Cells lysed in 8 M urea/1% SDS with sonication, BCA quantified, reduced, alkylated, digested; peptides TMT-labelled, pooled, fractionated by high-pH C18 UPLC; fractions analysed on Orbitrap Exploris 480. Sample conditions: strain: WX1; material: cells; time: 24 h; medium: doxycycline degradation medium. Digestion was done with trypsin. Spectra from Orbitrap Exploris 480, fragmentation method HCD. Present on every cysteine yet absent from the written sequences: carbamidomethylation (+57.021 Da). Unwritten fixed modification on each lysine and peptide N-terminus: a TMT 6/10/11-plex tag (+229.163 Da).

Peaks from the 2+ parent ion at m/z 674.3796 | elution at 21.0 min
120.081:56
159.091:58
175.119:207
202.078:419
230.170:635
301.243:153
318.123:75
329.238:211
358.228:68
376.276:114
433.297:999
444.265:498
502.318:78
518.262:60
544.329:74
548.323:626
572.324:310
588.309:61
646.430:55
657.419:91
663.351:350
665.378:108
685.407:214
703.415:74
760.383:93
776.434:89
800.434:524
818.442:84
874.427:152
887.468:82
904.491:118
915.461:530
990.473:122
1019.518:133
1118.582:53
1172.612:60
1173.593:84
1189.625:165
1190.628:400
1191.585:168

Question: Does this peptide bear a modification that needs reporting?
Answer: Yes, the peptide is modified: deamidation on N5 and deamidation on N6.

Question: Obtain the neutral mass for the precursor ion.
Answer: Taking the proton mass 1.00728 off the m/z and then multiplying by 2 gives 1346.745 Da.

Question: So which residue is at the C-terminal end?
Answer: Lysine (K)

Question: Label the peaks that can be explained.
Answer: y_1+ +K 376.276; y_2+ +G 433.297; y_3+ +N[Deamidated] 548.323; y_4+ +N[Deamidated] 663.351; y_5+ +L 776.434; y_6+ +Q 904.491; y_7+ +D 1019.518; b_1+ +V 329.238; b_2+ +D 444.265; b_3+ +Q 572.324; b_4+ +L 685.407; b_5+ +N[Deamidated] 800.434; b_6+ +N[Deamidated] 915.461; y_6-NH3+ 887.468; a_1+ 301.243; a_3+ 544.329; parent-H2O++ 665.378; whole tag 230.170

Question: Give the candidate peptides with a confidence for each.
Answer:
  VDQLN[Deamidated]N[Deamidated]GK (99%)